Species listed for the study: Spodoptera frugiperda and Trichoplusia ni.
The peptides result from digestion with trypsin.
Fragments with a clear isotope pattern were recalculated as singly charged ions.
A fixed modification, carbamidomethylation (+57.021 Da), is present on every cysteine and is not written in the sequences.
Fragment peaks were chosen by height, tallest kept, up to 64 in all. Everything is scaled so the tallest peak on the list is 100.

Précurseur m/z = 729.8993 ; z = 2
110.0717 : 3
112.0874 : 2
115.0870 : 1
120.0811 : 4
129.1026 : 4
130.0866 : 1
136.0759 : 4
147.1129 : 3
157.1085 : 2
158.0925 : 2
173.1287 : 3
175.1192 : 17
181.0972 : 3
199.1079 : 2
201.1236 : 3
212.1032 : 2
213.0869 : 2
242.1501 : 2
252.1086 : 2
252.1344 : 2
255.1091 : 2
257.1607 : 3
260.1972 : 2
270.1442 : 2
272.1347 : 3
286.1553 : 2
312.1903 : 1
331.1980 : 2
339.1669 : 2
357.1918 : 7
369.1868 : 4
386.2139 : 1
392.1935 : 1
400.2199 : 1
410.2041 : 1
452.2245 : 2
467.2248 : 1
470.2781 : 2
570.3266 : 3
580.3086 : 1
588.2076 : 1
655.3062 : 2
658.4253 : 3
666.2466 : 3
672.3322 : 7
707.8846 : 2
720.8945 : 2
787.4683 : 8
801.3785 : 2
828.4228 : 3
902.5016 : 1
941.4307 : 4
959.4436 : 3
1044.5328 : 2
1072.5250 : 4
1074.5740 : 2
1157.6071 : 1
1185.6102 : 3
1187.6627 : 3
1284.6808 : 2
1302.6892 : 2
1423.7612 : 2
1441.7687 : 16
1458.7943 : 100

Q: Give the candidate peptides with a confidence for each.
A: RDLTADEASLIVR (near certain, 99%)

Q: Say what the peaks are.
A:
112.09 imm. R-NH3
157.11 y1-H2O
158.09 y1-NH3
175.12 y1
255.11 b2-NH3
257.16 y2-NH3
272.13 b2
655.31 b6-NH3
658.43 y6
672.33 b6
720.89 precursor-H2O 2+
787.47 y7
801.38 b7
902.50 y8
941.43 b9-H2O
959.44 b9
1044.53 a10
1072.53 b10
1074.57 y10
1185.61 b11
1187.66 y11
1284.68 b12
1302.69 y12
1458.79 precursor

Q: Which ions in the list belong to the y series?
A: y1, y6, y7, y8, y10, y11 and y12.

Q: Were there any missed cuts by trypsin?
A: 1 skipped, after R1.

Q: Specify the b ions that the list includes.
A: b2, b6, b7, b9, b10, b11 and b12.